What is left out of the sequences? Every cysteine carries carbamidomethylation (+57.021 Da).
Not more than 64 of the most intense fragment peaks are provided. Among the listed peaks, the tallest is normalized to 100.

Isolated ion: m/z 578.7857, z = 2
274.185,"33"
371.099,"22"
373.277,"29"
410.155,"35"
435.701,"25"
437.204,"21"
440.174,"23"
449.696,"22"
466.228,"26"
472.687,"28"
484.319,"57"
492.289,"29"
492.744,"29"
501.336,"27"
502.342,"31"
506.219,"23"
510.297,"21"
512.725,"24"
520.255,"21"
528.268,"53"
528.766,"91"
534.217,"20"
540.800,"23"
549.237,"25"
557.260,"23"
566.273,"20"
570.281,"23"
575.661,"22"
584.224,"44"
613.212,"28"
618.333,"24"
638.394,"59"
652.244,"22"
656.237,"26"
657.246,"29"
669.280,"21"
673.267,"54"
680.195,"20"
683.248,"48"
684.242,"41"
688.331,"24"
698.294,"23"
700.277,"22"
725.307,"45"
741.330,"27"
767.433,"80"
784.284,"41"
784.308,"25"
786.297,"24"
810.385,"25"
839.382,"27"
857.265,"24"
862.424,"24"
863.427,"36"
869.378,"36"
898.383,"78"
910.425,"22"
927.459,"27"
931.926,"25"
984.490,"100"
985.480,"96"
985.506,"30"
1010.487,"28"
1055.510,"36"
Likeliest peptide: TAGCEHQLLK, 0.99
PTMs: only the fixed ones
Elemental formula: C48H81N15O16S
Calculated monoisotopic mass: 1155.5706 Da
Backbone bonds with an ion: 8 of 9
Residues the ladder does not order: none
Fragment assignments: 373.277 = y3 +LLK; 501.336 = y4 +Q; 638.394 = y5 +H; 767.433 = y6 +E; 927.459 = y7 +C; 984.490 = y8 +G; 492.744 = y8^2; 1055.510 = y9 +A; 528.268 = y9^2; 656.237 = b6; 784.308 = b7 +Q; 1010.487 = b9 +LL; 484.319 = y4-17; 910.425 = y7-17; 570.281 = prec-17^2; 492.289 = internal HQLL

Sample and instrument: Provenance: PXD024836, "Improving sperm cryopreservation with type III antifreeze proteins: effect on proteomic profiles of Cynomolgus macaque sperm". Experimental condition: organism: Macaca fascicularis; material: sperm. The protease here was trypsin. Tandem mass spectra were obtained on timsTOF Pro.